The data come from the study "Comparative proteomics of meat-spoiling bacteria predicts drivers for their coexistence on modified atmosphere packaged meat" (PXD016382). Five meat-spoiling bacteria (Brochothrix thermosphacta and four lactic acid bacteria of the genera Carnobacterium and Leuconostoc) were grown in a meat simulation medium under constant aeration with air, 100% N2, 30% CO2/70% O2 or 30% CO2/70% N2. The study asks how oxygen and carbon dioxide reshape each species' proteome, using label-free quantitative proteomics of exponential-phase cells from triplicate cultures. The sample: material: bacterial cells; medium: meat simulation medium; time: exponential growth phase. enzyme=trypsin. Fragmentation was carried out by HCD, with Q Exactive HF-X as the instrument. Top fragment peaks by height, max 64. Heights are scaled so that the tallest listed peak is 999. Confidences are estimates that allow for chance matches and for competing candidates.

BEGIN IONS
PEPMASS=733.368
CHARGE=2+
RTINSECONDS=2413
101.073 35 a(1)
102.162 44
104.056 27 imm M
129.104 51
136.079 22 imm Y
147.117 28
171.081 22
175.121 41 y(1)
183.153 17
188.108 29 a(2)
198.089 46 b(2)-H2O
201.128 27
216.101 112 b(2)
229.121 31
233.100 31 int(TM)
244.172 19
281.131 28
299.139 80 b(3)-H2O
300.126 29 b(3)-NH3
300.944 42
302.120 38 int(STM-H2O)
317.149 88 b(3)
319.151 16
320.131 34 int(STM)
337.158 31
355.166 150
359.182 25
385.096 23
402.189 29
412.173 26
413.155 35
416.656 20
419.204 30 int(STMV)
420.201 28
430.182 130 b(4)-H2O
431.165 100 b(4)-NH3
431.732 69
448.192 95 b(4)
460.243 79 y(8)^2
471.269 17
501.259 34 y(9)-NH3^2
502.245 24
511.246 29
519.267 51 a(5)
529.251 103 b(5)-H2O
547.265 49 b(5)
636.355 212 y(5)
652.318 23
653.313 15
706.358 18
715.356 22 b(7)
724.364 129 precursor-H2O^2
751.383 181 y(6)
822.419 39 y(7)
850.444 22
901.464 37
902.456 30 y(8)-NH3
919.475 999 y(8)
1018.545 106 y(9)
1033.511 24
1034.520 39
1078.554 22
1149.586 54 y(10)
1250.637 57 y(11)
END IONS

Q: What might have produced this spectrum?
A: QSTMVPAN(deam)GIYQR - near certain, 99%

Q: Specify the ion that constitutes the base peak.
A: The signal at m/z 919.475 corresponds to y(8), namely the last 8 residues (PANGIYQR), charge 1+.

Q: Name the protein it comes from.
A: Uncharacterized protein (KIJ12_04735, A0A9Q3SX46, Leuconostoc gasicomitatum), residues 104 to 116 (other genes whose proteins hold it: 1).

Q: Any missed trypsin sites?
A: There are none.

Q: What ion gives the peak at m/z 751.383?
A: That peak, m/z 751.383, is y(6): the last 6 residues (NGIYQR), charge 1+.